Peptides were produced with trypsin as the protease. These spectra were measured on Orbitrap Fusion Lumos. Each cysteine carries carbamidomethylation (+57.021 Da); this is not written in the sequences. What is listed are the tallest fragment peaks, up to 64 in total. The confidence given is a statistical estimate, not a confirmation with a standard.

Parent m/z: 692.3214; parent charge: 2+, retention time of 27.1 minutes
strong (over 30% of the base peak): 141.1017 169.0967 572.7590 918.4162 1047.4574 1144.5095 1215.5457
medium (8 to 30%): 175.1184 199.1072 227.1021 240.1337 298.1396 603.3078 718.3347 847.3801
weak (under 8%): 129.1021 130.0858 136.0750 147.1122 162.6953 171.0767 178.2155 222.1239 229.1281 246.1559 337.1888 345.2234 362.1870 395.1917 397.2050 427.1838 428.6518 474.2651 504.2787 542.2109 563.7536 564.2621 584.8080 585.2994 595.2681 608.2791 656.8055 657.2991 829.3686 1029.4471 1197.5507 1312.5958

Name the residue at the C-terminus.
Arginine [R].

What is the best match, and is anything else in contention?
APAPEAEDEEVAR (0.99)

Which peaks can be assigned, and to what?
141.1017 a2; 169.0967 b2; 175.1184 y1; 199.1072 PE-CO internal; 222.1239 b3-H2O; 227.1021 PE internal; 229.1281 y2-NH3; 240.1337 b3; 246.1559 y2; 298.1396 APE internal; 337.1888 b4; 345.2234 y3; 395.1917 PAPE internal; 427.1838 PEAE internal; 474.2651 y4; 542.2109 PEAED internal; 563.7536 y10-H2O++; 572.7590 y10++; 585.2994 y5-H2O; 595.2681 PAPEAE internal; 603.3078 y5; 608.2791 y11++; 656.8055 y12++; 718.3347 y6; 829.3686 y7-H2O; 847.3801 y7; 918.4162 y8; 1029.4471 y9-H2O; 1047.4574 y9; 1144.5095 y10; 1215.5457 y11; 1312.5958 y12

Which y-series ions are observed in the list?
y1, y2, y3, y4, y5, y6, y7, y8, y9, y10, y11 and y12.

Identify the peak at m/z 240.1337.
That's b3 at m/z 240.1337, in other words the first 3 residues (APA), charge 1+.